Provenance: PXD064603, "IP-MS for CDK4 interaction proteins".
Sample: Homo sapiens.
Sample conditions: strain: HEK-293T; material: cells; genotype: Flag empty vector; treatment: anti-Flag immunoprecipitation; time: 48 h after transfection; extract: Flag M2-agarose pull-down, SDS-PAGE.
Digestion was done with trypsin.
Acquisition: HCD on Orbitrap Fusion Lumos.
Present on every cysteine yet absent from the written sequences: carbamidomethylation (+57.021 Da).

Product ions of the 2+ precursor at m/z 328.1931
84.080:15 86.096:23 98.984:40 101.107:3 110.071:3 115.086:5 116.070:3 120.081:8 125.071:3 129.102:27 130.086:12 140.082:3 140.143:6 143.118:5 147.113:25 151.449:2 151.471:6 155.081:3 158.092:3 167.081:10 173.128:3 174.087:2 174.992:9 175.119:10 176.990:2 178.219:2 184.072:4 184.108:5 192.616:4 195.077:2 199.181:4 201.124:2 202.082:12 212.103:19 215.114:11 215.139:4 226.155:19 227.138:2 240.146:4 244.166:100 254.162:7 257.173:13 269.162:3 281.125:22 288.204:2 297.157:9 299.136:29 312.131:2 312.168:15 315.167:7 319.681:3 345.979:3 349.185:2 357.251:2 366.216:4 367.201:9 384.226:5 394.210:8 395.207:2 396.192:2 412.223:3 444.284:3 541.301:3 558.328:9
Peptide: GGPSPLK (low)
Peak identities:
84.080 15 imm. K-NH3
86.096 23 imm. L/I
98.984 40 unknown
101.107 3 imm. K
110.071 3 unknown
115.086 5 unknown
116.070 3 unknown
120.081 8 unknown
125.071 3 unknown
129.102 27 y1-H2O
130.086 12 y1-NH3
140.082 3 unknown
140.143 6 unknown
143.118 5 unknown
147.113 25 y1
151.449 2 unknown
151.471 6 unknown
155.081 3 unknown
158.092 3 unknown
167.081 10 unknown
173.128 3 unknown
174.087 2 unknown
174.992 9 unknown
175.119 10 unknown
176.990 2 unknown
178.219 2 unknown
184.072 4 unknown
184.108 5 a3
192.616 4 unknown
195.077 2 unknown
199.181 4 unknown
201.124 2 unknown
202.082 12 unknown
212.103 19 b3
215.114 11 unknown
215.139 4 unknown
226.155 19 unknown
227.138 2 unknown
240.146 4 unknown
244.166 100 unknown
254.162 7 unknown
257.173 13 unknown
269.162 3 unknown
281.125 22 b4-H2O
288.204 2 unknown
297.157 9 unknown
299.136 29 b4
312.131 2 unknown
312.168 15 unknown
315.167 7 unknown
319.681 3 p-NH3²⁺
345.979 3 unknown
349.185 2 unknown
357.251 2 y3
366.216 4 unknown
367.201 9 unknown
384.226 5 unknown
394.210 8 unknown
395.207 2 unknown
396.192 2 b5
412.223 3 unknown
444.284 3 y4
541.301 3 unknown
558.328 9 unknown